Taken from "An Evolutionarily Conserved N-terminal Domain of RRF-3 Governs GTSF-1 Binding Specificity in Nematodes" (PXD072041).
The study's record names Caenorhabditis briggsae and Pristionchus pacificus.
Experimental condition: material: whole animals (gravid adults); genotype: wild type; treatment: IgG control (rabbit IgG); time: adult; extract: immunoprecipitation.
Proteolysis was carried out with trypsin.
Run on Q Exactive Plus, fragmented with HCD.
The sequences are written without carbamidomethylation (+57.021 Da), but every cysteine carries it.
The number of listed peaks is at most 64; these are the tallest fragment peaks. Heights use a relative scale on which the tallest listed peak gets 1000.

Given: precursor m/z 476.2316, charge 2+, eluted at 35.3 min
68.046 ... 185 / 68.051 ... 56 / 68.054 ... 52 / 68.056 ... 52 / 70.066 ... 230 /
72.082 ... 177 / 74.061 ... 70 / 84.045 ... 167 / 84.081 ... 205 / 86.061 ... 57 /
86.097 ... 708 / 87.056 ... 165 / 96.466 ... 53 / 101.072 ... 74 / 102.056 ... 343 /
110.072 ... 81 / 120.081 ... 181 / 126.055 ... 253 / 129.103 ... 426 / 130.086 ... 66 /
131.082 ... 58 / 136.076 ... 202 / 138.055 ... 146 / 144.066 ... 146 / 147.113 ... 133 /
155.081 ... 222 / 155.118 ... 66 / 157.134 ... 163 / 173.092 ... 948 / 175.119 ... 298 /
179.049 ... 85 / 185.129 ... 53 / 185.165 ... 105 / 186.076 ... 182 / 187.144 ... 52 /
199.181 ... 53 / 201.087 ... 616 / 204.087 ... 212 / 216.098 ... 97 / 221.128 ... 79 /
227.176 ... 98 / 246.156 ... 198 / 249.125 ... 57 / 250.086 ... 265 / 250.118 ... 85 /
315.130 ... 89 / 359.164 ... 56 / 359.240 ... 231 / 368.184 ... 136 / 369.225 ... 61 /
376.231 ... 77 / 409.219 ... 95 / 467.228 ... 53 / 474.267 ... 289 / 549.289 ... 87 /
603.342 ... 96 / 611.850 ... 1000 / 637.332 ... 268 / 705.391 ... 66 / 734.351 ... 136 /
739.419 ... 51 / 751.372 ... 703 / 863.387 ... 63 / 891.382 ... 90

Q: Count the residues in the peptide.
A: Peptide length = 8 residues.

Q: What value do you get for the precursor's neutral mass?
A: The calculation (m/z − 1.00728) × 2 returns 950.449 Da.

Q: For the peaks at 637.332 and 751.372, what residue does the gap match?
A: Difference 114.040, in line with asparagine (N) (residue mass 114.043).

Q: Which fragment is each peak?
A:
  175.119 y1
  246.156 y2
  359.240 y3
  474.267 y4
  637.332 y5
  751.372 y6
  201.087 b2
  315.130 b3
  734.351 y6-17
  863.387 y7-17
  173.092 a2
  467.228 prec-18^2+
  157.134 internal IA-28
  185.129 internal IA
  84.045 immonium E-18
  86.097 immonium L/I
  87.056 immonium N
  102.056 immonium E
  136.076 immonium Y

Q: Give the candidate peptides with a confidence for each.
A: AENYDIAR
Chance of being right: 0.99

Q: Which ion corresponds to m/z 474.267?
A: What appears at m/z 474.267 is y4, namely the last 4 residues (DIAR), charge 1+.

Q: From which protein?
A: Acyl carrier protein (WBGene00091851, A0A2A6BXU7, Pristionchus pacificus), residues 3784 to 3791.